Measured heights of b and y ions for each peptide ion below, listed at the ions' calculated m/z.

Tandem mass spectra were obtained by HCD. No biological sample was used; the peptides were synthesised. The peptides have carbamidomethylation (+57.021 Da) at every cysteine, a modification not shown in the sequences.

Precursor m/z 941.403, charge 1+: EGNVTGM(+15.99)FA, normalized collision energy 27
237.123	290	y_2
301.114	420	b_3
384.159	470	y_3
400.183	230	b_4
441.180	310	y_4
501.230	370	b_5
542.228	999	y_5
558.252	160	b_6
641.296	509	y_6
705.287	579	b_7
755.339	80	y_7
852.356	400	b_8

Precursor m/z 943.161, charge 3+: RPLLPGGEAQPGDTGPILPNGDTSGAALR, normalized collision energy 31
175.119	40	y_1
254.161	10	b_2
288.203	20	y_2
359.240	10	y_3
367.245	20	b_3
410.737	20	b_8^2
446.256	10	b_9^2
480.329	110	b_4
487.299	20	y_5
529.765	110	y_11^2
574.331	30	y_6
586.307	40	y_12^2
675.378	120	y_7
691.375	20	y_14^2
695.360	20	b_14^2
723.870	30	b_15^2
772.397	50	b_16^2
790.405	20	y_8
820.468	80	b_8
828.939	20	b_17^2
847.427	70	y_9
891.505	70	b_9
904.961	40	y_19^2
961.470	70	y_10
1019.563	500	b_10
1058.522	999	y_11
1171.607	130	y_12
1173.637	30	b_12
1284.691	20	y_13
1288.664	100	b_13
1381.743	80	y_14
1389.712	40	b_14
1438.765	40	y_15
1446.734	110	b_15
1539.812	20	y_16
1656.870	20	b_17
1769.954	30	b_18
1808.914	20	y_19

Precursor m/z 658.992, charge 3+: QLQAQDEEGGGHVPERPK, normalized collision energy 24
242.150	208	b_2
313.685	42	y_5^2
370.208	83	b_3
517.281	125	y_10^2
581.802	125	y_11^2
625.773	42	b_12^2
626.362	333	y_5
646.323	208	y_12^2
703.837	749	y_13^2
725.430	42	y_6
767.866	541	y_14^2
803.384	999	y_15^2
867.414	666	y_16^2

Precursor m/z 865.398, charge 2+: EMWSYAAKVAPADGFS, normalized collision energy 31
106.050	20	y_1
253.118	200	y_2
261.090	260	b_2
310.140	20	y_3
425.167	50	y_4
447.170	140	b_3
496.204	30	y_5
534.202	120	b_4
593.257	999	y_6
664.294	250	y_7
697.265	40	b_5
739.343	30	b_14^2
768.302	110	b_6
839.339	100	b_7
891.457	130	y_9
962.494	170	y_10
967.434	30	b_8
1033.531	170	y_11
1066.503	160	b_9
1137.540	310	b_10
1196.595	100	y_12
1283.627	120	y_13
1477.678	40	b_14

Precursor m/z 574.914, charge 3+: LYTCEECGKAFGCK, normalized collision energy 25
147.113	30	y_1
277.155	120	b_2
364.165	20	y_3
378.202	20	b_3
464.212	20	y_8^2
511.233	20	y_4
528.734	10	y_9^2
582.270	30	y_5
593.255	50	y_10^2
673.270	170	y_11^2
723.794	999	y_12^2
767.387	10	y_7
796.318	40	b_6
805.326	220	y_13^2
927.418	10	y_8
1056.460	20	y_9
1185.503	20	y_10

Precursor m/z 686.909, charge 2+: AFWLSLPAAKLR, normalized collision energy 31
175.119	30	y_1
219.113	90	b_2
288.203	20	y_2
328.216	50	y_6^2
405.192	350	b_3
416.298	20	y_3
428.274	20	y_8^2
484.816	50	y_9^2
487.335	10	y_4
518.276	60	b_4
558.372	20	y_5
577.856	150	y_10^2
605.308	50	b_5
651.390	30	y_11^2
655.425	999	y_6
718.392	10	b_6
768.509	230	y_7
855.541	929	y_8
968.625	410	y_9
1154.704	120	y_10

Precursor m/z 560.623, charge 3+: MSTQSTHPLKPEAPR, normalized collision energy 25
175.119	10	y_1
219.080	170	b_2
272.172	10	y_2
285.156	120	y_5^2
320.127	20	b_3
343.209	40	y_3
349.203	20	y_6^2
448.186	20	b_4
454.272	190	y_8^2
472.251	10	y_4
522.801	90	y_9^2
535.218	10	b_5
556.282	30	b_10^2
569.304	230	y_5
573.325	80	y_10^2
616.841	410	y_11^2
680.870	360	y_12^2
697.399	30	y_6
731.394	869	y_13^2
773.325	40	b_7
774.910	999	y_14^2
907.536	120	y_8
983.461	20	b_9
1111.556	20	b_10

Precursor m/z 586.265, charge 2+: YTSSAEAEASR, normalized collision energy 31
175.119	50	y_1
262.151	30	y_2
265.118	280	b_2
333.188	100	y_3
439.182	10	b_4
462.231	110	y_4
504.733	20	y_10^2
510.219	10	b_5
533.268	270	y_5
662.310	320	y_6
733.348	250	y_7
820.380	280	y_8
907.412	999	y_9
1008.459	180	y_10

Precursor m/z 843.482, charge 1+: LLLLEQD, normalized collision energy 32
134.045	20	y_1
227.175	999	b_2
262.103	250	y_2
340.259	759	b_3
391.146	60	y_3
453.344	80	b_4
504.230	40	y_4
582.386	40	b_5

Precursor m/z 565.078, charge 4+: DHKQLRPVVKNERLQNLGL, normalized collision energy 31
132.102	390	y_1
189.123	430	y_2
253.093	220	b_2
302.207	20	y_3
381.188	30	b_3
389.720	20	b_6^2
487.780	20	b_8^2
534.306	50	b_13^3
537.314	60	b_9^2
601.362	60	b_10^2
614.687	360	b_15^3
652.701	999	b_16^3
669.073	30	y_17^3
690.396	360	b_17^3
709.403	500	b_18^3
921.526	60	b_15^2
978.548	170	b_16^2

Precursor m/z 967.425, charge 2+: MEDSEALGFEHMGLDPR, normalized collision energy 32
175.119	80	y_1
261.090	30	b_2
272.172	999	y_2
376.117	30	b_3
557.304	20	y_5
592.192	10	b_5
663.229	20	b_6
688.345	20	y_6
825.404	30	y_7
954.446	20	y_8
1158.536	70	y_10
1246.505	20	b_11
1271.620	20	y_11
1342.657	20	y_12
1377.545	10	b_12
1662.677	90	b_15